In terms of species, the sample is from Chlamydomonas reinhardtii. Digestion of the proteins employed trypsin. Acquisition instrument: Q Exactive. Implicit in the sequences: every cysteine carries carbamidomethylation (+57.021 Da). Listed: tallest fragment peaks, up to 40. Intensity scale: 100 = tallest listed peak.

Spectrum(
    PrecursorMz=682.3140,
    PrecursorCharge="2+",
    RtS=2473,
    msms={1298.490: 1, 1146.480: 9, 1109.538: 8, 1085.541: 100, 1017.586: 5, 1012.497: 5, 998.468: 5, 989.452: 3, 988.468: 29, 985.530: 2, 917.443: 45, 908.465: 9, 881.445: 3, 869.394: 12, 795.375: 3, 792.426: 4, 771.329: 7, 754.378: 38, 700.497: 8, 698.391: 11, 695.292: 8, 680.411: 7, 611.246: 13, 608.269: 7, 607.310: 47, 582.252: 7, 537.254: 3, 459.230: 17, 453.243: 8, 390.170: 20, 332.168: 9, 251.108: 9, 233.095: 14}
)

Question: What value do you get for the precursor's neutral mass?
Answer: (m/z − 1.00728) × 2 = 1362.613 Da.

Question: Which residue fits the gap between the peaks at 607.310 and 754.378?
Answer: That is a gap of 147.068, so it matches phenylalanine (F) (residue mass 147.068).

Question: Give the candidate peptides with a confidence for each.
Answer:
1. YDPAYFPEYAK, probability 99%

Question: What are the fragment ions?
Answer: 390.170 -> int(PEY) | 459.230 -> y_7++ | 607.310 -> y_5 | 754.378 -> y_6 | 917.443 -> y_7 | 1085.541 -> y_9 | 1146.480 -> b_9

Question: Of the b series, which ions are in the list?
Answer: b9.

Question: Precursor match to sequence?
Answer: Calculation gives m/z 682.3139, hence an error of +0.2 ppm.